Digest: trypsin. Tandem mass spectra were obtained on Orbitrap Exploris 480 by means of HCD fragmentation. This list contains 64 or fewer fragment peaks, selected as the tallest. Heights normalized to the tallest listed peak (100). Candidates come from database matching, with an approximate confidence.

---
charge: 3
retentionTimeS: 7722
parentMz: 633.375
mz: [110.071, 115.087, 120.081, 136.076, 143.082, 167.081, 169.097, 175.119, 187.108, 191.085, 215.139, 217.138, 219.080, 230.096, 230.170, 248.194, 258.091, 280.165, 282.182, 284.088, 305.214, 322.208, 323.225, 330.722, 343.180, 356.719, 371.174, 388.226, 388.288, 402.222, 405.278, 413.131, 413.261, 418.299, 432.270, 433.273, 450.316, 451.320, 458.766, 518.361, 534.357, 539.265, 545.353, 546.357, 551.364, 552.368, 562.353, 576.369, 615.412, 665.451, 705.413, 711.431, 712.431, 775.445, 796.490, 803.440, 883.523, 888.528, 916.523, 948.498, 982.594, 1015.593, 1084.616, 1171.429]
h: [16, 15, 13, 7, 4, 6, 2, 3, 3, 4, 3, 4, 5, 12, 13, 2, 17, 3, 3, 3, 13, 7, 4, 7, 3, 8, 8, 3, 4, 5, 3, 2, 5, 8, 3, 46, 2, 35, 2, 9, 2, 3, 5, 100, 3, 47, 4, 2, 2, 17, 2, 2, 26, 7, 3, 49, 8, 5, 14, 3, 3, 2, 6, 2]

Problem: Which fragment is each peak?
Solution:
169.097,int. VS-H2O
187.108,int. VS
191.085,int. SM-CO
215.139,int. LT
219.080,int. SM
230.096,int. PC[Carbamidomethyl]-CO
258.091,int. PC[Carbamidomethyl]
305.214,cleaved tag
371.174,int. IPC[Carbamidomethyl]
405.278,a1+
433.273,b1+
451.320,y1+
518.361,a2+
534.357,y2-H2O+
546.357,b2+
552.368,y2+
615.412,a3+
665.451,y3+
775.445,a4+
796.490,y4+
803.440,b4+
883.523,y5+
888.528,a5+
916.523,b5+
982.594,y6+
1015.593,b6+
1084.616,b7-H2O+

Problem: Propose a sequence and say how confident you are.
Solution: [TMTpro]-QIPC[Carbamidomethyl]IVSMLTK[TMTpro]
Confidence in the match: confident, 99%

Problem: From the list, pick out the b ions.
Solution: b1, b2, b4, b5 and b6.

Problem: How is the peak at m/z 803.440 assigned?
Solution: The signal at m/z 803.440 corresponds to b4+, namely the first 4 residues (QIPC), charge 1+.